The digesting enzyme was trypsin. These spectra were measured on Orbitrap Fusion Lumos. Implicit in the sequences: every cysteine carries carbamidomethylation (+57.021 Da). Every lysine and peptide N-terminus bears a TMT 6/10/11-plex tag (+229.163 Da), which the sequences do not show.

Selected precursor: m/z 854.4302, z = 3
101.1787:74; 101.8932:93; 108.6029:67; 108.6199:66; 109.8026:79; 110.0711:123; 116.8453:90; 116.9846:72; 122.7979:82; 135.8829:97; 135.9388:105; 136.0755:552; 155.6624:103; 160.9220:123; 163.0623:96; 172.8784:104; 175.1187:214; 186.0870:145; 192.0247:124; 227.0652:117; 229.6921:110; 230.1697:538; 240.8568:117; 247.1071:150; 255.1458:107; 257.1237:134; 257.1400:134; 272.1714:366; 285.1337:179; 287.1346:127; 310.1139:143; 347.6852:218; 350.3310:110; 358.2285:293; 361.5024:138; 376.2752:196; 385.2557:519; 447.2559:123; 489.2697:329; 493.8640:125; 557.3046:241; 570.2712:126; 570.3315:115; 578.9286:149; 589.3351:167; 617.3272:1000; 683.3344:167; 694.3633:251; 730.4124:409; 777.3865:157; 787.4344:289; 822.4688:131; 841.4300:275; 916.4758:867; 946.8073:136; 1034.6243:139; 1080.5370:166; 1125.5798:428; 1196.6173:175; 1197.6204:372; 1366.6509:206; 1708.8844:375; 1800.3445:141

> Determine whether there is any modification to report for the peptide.
No, none to report.

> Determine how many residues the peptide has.
A total of 21 residues.

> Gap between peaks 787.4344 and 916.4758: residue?
The distance between the peaks is 129.0414, which fits the residue mass of glutamate (E), 129.0426.

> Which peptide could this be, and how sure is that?
QMQIGEYTNAAGQVFHGDIPR
Conf.: 0.99
Other contenders: none

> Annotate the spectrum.
110.0711 [immonium H], 136.0755 [immonium Y], 175.1187 [y1], 186.0870 [NA internal], 230.1697 [tag ion], 255.1458 [y2-NH3], 257.1237 [NAA internal], 257.1400 [FH-CO internal], 272.1714 [y2], 285.1337 [FH internal], 287.1346 [TNA internal], 310.1139 [HGD internal], 347.6852 [y6 2+], 358.2285 [b1], 385.2557 [y3], 489.2697 [b2], 557.3046 [y5], 589.3351 [a3], 617.3272 [b3], 694.3633 [y6], 730.4124 [b4], 787.4344 [b5], 841.4300 [y7], 916.4758 [b6], 1125.5798 [y10], 1196.6173 [y11]

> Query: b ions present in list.
b1, b2, b3, b4, b5 and b6.

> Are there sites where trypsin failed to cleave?
Zero.

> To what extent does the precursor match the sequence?
From the calculated m/z, 854.4305, an error of -0.3 ppm follows.

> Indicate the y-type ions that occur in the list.
y1, y2, y3, y5, y6, y7, y10 and y11.